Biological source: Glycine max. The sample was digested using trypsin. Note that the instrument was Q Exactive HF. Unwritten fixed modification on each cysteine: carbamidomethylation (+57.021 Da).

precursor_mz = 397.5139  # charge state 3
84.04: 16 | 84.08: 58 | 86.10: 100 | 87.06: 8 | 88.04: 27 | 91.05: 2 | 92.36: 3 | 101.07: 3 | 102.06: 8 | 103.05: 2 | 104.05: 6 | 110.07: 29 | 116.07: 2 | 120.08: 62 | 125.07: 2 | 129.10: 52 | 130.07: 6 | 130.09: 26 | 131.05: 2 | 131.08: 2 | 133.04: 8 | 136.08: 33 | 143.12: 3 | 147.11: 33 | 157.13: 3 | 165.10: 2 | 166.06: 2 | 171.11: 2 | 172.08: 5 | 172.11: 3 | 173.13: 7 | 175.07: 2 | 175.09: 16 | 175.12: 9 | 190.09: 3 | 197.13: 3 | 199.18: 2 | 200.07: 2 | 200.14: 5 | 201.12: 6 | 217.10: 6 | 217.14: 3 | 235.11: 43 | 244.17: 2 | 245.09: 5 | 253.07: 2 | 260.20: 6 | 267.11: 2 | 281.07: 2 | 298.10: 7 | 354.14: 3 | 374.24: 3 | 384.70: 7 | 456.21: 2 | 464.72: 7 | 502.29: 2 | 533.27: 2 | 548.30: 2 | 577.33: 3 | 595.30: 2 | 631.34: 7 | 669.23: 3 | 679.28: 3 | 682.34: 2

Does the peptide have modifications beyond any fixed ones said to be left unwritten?
Modifications to report: none.

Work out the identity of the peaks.
86.10: imm. L/I
120.08: imm. F
84.08: imm. K-NH3
129.10: y1-H2O
235.11: a2
147.11: y1
110.07: imm. H
88.04: a1
130.09: y1-NH3
84.04: imm. E-H2O
102.06: imm. E
87.06: imm. N
133.04: imm. C(cam)
298.10: internal CH
384.70: y6^2
464.72: y7^2
631.34: y5
260.20: y2
245.09: b2-H2O
101.07: imm. Q
374.24: y3
456.21: y7-NH3^2
502.29: y4
267.11: internal HE

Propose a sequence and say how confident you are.
DFCHEQNIK
Est. probability: 0.99